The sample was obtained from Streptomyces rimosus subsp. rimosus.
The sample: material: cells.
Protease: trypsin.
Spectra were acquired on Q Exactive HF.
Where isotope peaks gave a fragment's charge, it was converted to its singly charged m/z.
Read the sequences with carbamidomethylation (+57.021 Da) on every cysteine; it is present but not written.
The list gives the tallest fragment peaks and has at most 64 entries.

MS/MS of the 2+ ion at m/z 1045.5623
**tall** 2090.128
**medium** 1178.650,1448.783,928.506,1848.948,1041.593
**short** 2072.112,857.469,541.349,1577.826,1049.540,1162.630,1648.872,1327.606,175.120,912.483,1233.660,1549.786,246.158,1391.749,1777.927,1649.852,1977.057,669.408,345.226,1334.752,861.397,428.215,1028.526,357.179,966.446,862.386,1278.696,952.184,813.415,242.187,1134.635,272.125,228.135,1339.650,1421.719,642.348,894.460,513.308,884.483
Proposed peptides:
1. LKAEAEGGGVHLAGMQPVVAR 99%
Theoretical neutral mass: 2089.1102 Da
Precursor mass error: -0.1 ppm
Explained intensity: 88%
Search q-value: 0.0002
Peak labels: 175.120 (y1); 246.158 (y2); 345.226 (y3); 541.349 (y5); 669.408 (y6); 857.469 (y8); 928.506 (y9); 1041.593 (y10); 1178.650 (y11); 1334.752 (y13); 1391.749 (y14); 1448.783 (y15); 1577.826 (y16); 1648.872 (y17); 1777.927 (y18); 1848.948 (y19); 1977.057 (y20); 242.187 (b2); 513.308 (b5); 642.348 (b6); 813.415 (b9); 912.483 (b10); 1049.540 (b11); 1162.630 (b12); 1233.660 (b13); 1421.719 (b15); 1549.786 (b16); 884.483 (a10); 1134.635 (a12); 2090.128 (parent); 272.125 (internal AEA)